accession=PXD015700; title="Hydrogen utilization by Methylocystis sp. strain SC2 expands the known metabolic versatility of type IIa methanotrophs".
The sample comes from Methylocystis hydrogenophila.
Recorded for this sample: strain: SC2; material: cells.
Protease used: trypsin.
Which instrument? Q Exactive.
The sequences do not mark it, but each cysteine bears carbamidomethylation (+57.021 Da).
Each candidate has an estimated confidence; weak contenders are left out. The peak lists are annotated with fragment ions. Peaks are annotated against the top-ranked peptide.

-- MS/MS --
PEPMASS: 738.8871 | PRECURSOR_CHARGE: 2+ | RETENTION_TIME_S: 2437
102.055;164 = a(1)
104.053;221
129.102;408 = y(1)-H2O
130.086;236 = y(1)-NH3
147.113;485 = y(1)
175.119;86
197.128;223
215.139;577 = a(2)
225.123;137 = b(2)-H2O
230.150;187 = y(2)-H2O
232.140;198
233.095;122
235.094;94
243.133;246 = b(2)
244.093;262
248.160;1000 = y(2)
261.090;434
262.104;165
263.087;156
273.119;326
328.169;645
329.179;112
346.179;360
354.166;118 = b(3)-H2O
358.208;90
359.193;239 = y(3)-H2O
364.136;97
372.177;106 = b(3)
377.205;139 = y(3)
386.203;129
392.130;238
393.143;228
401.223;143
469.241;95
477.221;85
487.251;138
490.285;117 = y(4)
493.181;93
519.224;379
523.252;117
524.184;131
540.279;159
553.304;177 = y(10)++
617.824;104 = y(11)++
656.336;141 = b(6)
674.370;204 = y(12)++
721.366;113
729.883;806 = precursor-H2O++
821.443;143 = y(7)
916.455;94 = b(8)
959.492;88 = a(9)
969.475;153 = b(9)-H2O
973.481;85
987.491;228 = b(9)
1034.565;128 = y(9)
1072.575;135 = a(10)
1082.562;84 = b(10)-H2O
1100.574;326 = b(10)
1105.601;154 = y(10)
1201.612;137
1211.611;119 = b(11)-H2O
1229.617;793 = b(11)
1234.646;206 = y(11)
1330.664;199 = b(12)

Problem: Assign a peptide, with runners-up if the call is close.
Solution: ELEAGRPYALETK
Chance of being right: 0.99

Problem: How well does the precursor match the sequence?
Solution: By calculation the m/z is 738.8883, which means an error of -1.6 ppm.